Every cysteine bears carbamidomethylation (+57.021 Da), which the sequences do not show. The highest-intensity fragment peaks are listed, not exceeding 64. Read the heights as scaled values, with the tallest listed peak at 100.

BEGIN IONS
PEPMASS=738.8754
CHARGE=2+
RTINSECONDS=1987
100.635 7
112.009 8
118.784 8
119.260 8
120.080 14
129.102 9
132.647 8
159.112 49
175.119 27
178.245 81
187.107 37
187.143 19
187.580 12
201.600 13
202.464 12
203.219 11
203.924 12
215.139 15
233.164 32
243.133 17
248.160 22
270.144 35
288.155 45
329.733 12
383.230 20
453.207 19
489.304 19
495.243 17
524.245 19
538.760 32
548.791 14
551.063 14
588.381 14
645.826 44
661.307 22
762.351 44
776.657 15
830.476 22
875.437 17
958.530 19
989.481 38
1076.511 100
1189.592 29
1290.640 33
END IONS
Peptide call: SVTISNLTHAYDR (confident, 99%)
Calculated monoisotopic mass: 1475.7369 Da
Share of listed intensity explained: 62%
Cleavages seen: 10 of 12
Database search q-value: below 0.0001
Precursor neutral mass: 1475.736 Da
Annotated peaks: 159.112 [a2], 175.119 [y1], 187.107 [b2], 187.143 [internal TI-28], 215.139 [internal TI], 270.144 [b3-18], 288.155 [b3], 383.230 [b4-18], 453.207 [y3], 495.243 [y8^2], 524.245 [y4], 538.760 [y9^2], 645.826 [y11^2], 661.307 [y5], 762.351 [y6], 875.437 [y7], 989.481 [y8], 1076.511 [y9], 1189.592 [y10], 1290.640 [y11]

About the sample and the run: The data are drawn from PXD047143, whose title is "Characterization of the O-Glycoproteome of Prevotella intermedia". Material from Prevotella intermedia ATCC 25611 = DSM 20706 was analysed. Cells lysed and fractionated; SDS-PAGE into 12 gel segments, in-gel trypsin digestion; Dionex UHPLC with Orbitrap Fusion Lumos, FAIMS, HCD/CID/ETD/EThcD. Sample details: strain: ATCC 25611. Proteins were subjected to digestion with trypsin. Which instrument? Orbitrap Fusion Lumos.